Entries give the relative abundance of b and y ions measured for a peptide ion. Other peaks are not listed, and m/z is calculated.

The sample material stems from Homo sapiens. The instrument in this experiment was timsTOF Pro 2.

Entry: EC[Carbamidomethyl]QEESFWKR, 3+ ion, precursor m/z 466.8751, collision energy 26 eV
852.436 = 35 <y(6)>
763.256 = 35 <b(6)>
723.394 = 38 <y(5)>
636.362 = 30 <y(4)>
491.243 = 16 <y(7)(2+)>
489.293 = 100 <y(3)>
362.200 = 81 <y(5)(2+)>
303.214 = 38 <y(2)>

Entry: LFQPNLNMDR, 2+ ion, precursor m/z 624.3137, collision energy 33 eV
987.468 = 16 <y(8)>
859.409 = 33 <y(7)>
713.398 = 54 <b(6)>
648.313 = 32 <y(5)>
535.229 = 14 <y(4)>
421.186 = 78 <y(3)>
389.218 = 100 <b(3)>
261.160 = 33 <b(2)>

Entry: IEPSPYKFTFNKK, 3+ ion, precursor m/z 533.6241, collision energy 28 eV
1172.646 = 35 <y(9)>
912.530 = 39 <y(7)>
815.430 = 32 <b(7)>
784.435 = 14 <y(6)>
678.869 = 43 <y(11)(2+)>
637.367 = 100 <y(5)>
630.343 = 30 <y(10)(2+)>
586.827 = 14 <y(9)(2+)>
536.319 = 65 <y(4)>
456.769 = 62 <y(7)(2+)>
389.251 = 14 <y(3)>
243.134 = 19 <b(2)>

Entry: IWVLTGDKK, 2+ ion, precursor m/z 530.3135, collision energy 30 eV
946.536 = 19 <y(8)>
785.419 = 41 <b(7)>
760.456 = 41 <y(7)>
661.388 = 100 <y(6)>
548.304 = 50 <y(5)>
447.256 = 69 <y(4)>
399.239 = 78 <b(3)>
300.171 = 52 <b(2)>
275.208 = 50 <y(2)>

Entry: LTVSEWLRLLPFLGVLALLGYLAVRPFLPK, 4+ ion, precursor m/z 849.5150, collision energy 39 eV
1260.746 = 32 <y(11)>
1211.715 = 20 <b(10)>
1149.211 = 86 <y(21)(2+)>
1040.661 = 73 <y(9)>
985.547 = 48 <b(8)>
970.608 = 77 <y(18)(2+)>
927.577 = 17 <y(8)>
757.472 = 38 <y(6)>
687.419 = 98 <y(12)(2+)>
493.277 = 100 <b(8)(2+)>

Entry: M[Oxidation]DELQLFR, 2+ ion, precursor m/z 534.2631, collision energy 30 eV
920.484 = 9 <y(7)>
805.457 = 28 <y(6)>
746.339 = 10 <b(6)>
676.414 = 100 <y(5)>
563.330 = 39 <y(4)>
505.196 = 20 <b(4)>
435.271 = 63 <y(3)>
392.112 = 27 <b(3)>
322.187 = 25 <y(2)>

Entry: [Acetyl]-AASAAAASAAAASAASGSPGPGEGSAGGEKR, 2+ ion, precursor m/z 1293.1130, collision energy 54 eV
1342.635 = 100 <y(15)>
1198.581 = 58 <y(13)>
1014.485 = 34 <b(13)>
927.453 = 74 <b(12)>
785.379 = 63 <b(10)>
556.273 = 29 <b(7)>
343.161 = 32 <b(4)>